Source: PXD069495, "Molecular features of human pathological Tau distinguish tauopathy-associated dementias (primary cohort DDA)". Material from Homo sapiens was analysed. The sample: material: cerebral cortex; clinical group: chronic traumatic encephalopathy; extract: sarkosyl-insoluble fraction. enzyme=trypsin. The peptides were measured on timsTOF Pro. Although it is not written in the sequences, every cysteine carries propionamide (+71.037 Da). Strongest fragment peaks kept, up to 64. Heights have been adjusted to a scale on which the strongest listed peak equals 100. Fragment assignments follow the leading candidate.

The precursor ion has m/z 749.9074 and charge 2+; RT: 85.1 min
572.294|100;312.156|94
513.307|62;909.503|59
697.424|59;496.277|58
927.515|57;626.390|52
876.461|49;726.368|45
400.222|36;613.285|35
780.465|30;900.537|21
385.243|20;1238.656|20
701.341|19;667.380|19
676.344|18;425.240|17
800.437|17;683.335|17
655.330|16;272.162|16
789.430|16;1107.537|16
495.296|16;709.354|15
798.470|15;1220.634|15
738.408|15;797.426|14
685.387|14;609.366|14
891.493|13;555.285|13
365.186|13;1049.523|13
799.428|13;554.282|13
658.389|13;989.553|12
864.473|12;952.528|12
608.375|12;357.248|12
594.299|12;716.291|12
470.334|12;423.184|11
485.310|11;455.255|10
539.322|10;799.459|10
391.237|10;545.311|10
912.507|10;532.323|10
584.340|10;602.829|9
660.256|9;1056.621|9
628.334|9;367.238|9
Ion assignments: [(572.294, "y5"), (701.341, "y6 +E"), (400.222, "b4"), (513.307, "b5 +L"), (626.390, "b6 +I"), (697.424, "b7 +A"), (798.470, "b8 +T"), (927.515, "b9 +E"), (1238.656, "b12 +PVD"), (554.282, "y5-18"), (683.335, "y6-18"), (312.156, "b3-17"), (495.296, "b5-18"), (496.277, "b5-17"), (608.375, "b6-18"), (609.366, "b6-17"), (780.465, "b8-18"), (909.503, "b9-18"), (1220.634, "b12-18"), (485.310, "a5"), (272.162, "int(LSA)"), (385.243, "int(LSAL)"), (425.240, "int(PVDI)")]
Candidate sequences:
1. QLSALIATEPVDIE | 0.99
Modifications: none
Theoretical neutral mass: 1497.7926 Da
Backbone bonds with an ion: 7 of 13
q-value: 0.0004
Protein match: Coiled-coil domain-containing protein 91 (CCDC91, Q7Z6B0)
Residues: 428-441
Species: Homo sapiens